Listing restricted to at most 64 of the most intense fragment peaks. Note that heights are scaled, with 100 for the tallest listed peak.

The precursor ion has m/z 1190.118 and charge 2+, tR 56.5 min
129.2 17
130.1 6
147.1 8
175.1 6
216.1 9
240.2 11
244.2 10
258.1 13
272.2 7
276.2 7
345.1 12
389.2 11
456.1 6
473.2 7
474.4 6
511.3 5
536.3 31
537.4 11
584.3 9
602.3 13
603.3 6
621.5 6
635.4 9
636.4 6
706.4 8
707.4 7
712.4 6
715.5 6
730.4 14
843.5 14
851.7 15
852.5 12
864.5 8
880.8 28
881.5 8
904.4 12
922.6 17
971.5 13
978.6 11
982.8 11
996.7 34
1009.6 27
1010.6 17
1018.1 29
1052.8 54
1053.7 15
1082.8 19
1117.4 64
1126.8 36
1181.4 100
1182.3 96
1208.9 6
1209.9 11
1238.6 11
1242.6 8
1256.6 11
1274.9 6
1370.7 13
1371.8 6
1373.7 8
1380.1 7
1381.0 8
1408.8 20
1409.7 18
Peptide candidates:
- TNEKEQLQGLNDRFAVFIEK (firm)
Modifications: none | Theoretical neutral mass: 2378.2230 Da | Cleavages seen: 15 of 19 | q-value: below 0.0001 | From protein: Alpha-internexin (Ina, P46660) | Taxon: Mus musculus | Neutral mass: 2378.221 Da
Ions assigned:
mz,ion
129.2,y1-H2O
147.1,y1
216.1,b2
258.1,y2-H2O
276.2,y2
345.1,b3
389.2,y3
456.1,b4-NH3
473.2,b4
536.3,y4
537.4,y4 iso1
584.3,b5-H2O
602.3,b5
603.3,b5 iso1
635.4,y5
706.4,y6
712.4,b6-H2O
730.4,b6
843.5,b7
922.6,b16^2+
971.5,b8
1009.6,y8
1010.6,y8 iso1
1018.1,y17^2+
1052.8,b18^2+
1082.8,y18^2+
1117.4,b19^2+
1181.4,prec-H2O^2+
1238.6,y10
1370.7,b12
1371.8,b12 iso1
1408.8,y12
1409.7,y12 iso1

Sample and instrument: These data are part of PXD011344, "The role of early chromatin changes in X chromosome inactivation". Sample organism: Mus musculus. Digestion of the proteins employed trypsin. Instrument: Orbitrap Fusion; fragmentation: HCD. Low-resolution MS/MS; allow 0.5 m/z on fragment masses.